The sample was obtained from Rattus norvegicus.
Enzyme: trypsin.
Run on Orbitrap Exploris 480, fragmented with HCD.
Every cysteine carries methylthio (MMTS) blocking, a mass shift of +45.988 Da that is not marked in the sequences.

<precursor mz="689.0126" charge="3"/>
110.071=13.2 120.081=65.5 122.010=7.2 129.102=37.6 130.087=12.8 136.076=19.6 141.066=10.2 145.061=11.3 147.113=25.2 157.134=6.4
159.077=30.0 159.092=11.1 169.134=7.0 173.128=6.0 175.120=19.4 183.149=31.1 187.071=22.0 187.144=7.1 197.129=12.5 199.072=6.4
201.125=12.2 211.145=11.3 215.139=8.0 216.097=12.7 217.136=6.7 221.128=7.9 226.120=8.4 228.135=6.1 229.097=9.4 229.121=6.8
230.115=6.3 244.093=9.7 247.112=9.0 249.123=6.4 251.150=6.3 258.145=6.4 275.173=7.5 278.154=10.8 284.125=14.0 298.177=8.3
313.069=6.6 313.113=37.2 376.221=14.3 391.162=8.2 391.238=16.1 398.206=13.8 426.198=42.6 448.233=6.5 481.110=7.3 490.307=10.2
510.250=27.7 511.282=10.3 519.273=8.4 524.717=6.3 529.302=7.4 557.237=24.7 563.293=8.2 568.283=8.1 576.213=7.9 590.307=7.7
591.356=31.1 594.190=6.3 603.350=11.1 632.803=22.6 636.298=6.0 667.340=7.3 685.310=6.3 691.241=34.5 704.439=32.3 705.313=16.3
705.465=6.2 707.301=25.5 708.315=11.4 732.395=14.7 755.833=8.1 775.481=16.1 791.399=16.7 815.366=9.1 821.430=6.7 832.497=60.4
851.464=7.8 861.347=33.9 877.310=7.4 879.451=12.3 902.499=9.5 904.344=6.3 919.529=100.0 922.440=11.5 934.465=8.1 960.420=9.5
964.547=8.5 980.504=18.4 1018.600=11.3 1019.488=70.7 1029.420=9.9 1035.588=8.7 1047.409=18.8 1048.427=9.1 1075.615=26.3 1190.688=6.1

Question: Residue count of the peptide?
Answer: 20 residues long.

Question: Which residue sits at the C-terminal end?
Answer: The residue is lysine (K).

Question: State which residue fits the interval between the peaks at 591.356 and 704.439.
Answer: With a residue mass of 113.084, leucine or isoleucine (L/I) matches the gap of 113.083.

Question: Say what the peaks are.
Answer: 129.102 = y1-H2O | 130.087 = y1-NH3 | 147.113 = y1 | 159.077 = a2 | 187.071 = b2 | 216.097 = internal SGA | 278.154 = y2 | 284.125 = b3 | 298.177 = internal PIS | 391.238 = y3 | 481.110 = internal SCED | 490.307 = y4 | 529.302 = y11-H2O^2 | 576.213 = internal PISCE | 591.356 = y5 | 691.241 = internal PISCED | 704.439 = y6 | 775.481 = y7 | 791.399 = y15^2 | 832.497 = y8 | 877.310 = b8 | 902.499 = y9-NH3 | 919.529 = y9 | 1018.600 = y10 | 1047.409 = b10 | 1075.615 = y11

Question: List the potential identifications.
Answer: GEPISCEDLGVSGALTVLMK
Assignment confidence: 90%
Runners-up: n/a